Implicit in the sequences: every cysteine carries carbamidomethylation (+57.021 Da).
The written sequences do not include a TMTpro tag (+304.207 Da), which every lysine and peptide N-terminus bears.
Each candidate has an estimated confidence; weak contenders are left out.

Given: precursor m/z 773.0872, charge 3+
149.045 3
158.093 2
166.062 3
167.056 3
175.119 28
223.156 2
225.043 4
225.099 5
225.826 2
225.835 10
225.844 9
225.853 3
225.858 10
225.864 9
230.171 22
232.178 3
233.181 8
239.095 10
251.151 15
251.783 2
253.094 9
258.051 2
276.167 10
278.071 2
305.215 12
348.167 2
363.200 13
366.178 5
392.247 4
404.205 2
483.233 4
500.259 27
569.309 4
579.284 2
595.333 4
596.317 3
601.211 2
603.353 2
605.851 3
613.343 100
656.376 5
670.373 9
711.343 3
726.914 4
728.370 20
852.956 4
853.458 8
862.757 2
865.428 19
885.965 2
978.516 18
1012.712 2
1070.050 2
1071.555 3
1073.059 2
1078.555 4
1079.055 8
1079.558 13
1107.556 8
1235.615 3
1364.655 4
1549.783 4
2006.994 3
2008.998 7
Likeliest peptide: SKEEQELHDIHSTR
Conf.: high, 99%
Molecular formula: C86[13C]14H163N25[15N]4O33 | Calculated monoisotopic mass: 2316.2319 Da | Precursor mass error: +3.4 ppm | Explained intensity: 66% | Backbone bonds with an ion: 12 of 13 | Protein: Neuronal membrane glycoprotein M6-a (Gpm6a, Q812E9) | Protein's organism: Rattus norvegicus | Neutral mass: 2316.240 Da | Stretches of unproven order: K2-E3
Peak annotations: y1-NH3 = 158.09, y1 = 175.12, int. LH-CO = 223.16, int. HS = 225.10, int. LH = 251.15, int. HD = 253.09, y2 = 276.17, whole tag = 305.22, y3 = 363.20, int. LHD = 366.18, b1 = 392.25, y4-NH3 = 483.23, y4 = 500.26, y5-H2O = 595.33, y5-NH3 = 596.32, b5++ = 605.85, y5 = 613.34, b6++ = 670.37, y6-NH3 = 711.34, b7++ = 726.91, y6 = 728.37, b9++ = 852.96, b9++ 13C = 853.46, y7 = 865.43, y8 = 978.52, y9 = 1107.56, y10 = 1235.62, y11 = 1364.66

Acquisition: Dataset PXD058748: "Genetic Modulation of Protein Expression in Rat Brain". The sample derives from Rattus norvegicus. The enzyme used for digestion was trypsin. Setup: Orbitrap Fusion, HCD.